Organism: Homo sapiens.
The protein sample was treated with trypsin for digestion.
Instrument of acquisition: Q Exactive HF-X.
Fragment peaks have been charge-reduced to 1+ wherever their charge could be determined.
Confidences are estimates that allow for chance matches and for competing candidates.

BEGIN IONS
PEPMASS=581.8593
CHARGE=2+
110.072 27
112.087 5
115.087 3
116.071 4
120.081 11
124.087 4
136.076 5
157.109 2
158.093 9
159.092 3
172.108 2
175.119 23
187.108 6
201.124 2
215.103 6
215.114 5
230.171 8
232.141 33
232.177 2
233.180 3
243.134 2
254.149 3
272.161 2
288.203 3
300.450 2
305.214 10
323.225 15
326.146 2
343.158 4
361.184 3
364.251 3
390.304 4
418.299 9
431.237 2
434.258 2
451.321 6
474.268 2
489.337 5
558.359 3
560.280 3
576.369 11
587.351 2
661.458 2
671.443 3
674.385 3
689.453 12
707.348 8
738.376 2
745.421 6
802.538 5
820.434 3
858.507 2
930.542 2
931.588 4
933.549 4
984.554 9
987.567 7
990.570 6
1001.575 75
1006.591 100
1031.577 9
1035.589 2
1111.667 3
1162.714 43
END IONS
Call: [+304.2071]-LASLLEGR (confident, 99%)
Monoisotopic mass: 1161.7042 Da
Precursor error: -0.1 ppm
Share of listed intensity explained: 37%
Cleavages seen: 7 of 7
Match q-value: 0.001
Protein: SH3 and multiple ankyrin repeat domains protein 3 (SHANK3, Q9BYB0)
Protein positions: 864-871
Species: Homo sapiens
Observed mass: 1161.704 Da
Order taken from the database: none
Peak labels:
112.087 R-NH3 immonium
157.109 y1-H2O
158.093 y1-NH3
175.119 y1
215.114 y2-NH3
232.141 y2
254.149 int(ASL-H2O)
272.161 int(ASL)
305.214 tag ion
361.184 y3
390.304 a1
418.299 b1
474.268 y4
489.337 b2
558.359 b3-H2O
576.369 b3
587.351 y5
661.458 a4
671.443 b4-H2O
674.385 y6
689.453 b4
745.421 y7
802.538 b5
931.588 b6
1162.714 p